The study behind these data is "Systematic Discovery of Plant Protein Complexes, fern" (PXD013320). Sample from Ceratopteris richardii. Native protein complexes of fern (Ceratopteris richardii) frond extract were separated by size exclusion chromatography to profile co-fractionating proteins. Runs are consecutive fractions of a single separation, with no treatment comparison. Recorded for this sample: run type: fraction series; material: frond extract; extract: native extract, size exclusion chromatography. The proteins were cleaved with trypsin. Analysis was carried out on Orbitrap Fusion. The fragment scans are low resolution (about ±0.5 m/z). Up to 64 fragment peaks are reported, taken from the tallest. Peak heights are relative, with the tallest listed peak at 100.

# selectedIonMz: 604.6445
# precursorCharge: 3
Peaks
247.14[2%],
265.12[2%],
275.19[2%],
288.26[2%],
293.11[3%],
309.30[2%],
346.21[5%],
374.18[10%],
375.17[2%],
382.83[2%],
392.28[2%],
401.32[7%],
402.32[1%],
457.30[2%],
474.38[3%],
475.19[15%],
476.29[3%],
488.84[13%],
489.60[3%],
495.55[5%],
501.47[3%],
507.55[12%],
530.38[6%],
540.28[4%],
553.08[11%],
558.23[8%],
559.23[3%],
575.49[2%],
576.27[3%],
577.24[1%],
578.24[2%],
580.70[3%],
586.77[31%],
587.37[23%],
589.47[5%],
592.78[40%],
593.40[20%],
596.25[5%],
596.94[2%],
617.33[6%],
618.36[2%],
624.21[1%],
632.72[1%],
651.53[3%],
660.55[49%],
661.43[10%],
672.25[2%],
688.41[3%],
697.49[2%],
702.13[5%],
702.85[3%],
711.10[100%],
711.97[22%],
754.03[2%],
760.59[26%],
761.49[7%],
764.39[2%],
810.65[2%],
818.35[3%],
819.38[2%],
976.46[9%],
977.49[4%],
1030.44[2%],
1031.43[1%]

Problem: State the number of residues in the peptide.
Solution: It contains 15 residues.

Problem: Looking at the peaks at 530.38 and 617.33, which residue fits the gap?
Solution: The gap is 86.95, which matches serine (S), residue mass 87.03.

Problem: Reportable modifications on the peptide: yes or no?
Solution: No, nothing to report.

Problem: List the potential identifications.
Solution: {"EYVTTNKPDFSEIIR": 0.99}

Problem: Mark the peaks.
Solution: 265.12 is a2, 293.11 is b2, 374.18 is b3-H2O, 375.17 is b3-H2O isotope, 392.28 is b3, 401.32 is y3, 402.32 is y3 isotope, 475.19 is b4-H2O, 476.29 is b4-H2O isotope, 488.84 is y8^2, 507.55 is y13^3, 530.38 is y4, 553.08 is y9^2, 576.27 is b5-H2O, 577.24 is b5-H2O isotope, 617.33 is y5, 618.36 is y5 isotope, 660.55 is y11^2, 711.10 is y12^2, 760.59 is y13^2, 764.39 is y6, 976.46 is y8, 977.49 is y8 isotope, 1030.44 is b9-H2O, 1031.43 is b9-H2O isotope

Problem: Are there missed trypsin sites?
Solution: None present.

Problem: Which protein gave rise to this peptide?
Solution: ATP synthase subunit alpha, chloroplastic (atpA, A0A097A024), residues 464 to 478 (other genes whose proteins hold it: 2).

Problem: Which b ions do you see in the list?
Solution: b2 and b3.